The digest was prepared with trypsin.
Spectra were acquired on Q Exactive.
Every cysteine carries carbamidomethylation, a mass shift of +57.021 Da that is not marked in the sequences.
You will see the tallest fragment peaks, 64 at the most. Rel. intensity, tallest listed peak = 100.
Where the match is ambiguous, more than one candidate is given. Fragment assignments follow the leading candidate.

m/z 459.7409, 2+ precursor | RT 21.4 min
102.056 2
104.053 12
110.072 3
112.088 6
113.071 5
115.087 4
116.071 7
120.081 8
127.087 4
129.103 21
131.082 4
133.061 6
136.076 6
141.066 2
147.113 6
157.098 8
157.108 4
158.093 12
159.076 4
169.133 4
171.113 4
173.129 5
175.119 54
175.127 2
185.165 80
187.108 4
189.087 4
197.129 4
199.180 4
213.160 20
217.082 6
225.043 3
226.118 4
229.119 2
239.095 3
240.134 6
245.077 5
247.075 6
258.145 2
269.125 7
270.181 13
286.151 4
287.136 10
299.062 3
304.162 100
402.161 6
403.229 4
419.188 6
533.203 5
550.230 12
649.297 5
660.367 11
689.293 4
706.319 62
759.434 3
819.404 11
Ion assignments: 304.162 (y2), 185.165 (a2), 706.319 (y6), 175.119 (y1), 129.103 (GV-CO internal), 213.160 (b2), 270.181 (b3), 158.093 (y1-NH3), 104.053 (immonium M), 550.230 (y4), 819.404 (y7), 287.136 (y2-NH3), 157.098 (GV internal), 112.088 (immonium R-NH3), 419.188 (y3), 217.082 (DE-CO internal), 247.075 (MD internal), 402.161 (y3-NH3), 245.077 (DE internal), 533.203 (y4-NH3), 649.297 (y5), 286.151 (y2-H2O), 689.293 (y6-NH3), 157.108 (y1-H2O), 171.113 (LG internal), 102.056 (immonium E)
Putative IDs:
1. VLGVMDER [99%]
Mods: none
Elemental formula: C38H67N11O13S
Theoretical neutral mass: 917.4641 Da
Intensity explained: 78%
Cleavages seen: 7 of 7
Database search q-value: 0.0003
Measured neutral mass: 917.467 Da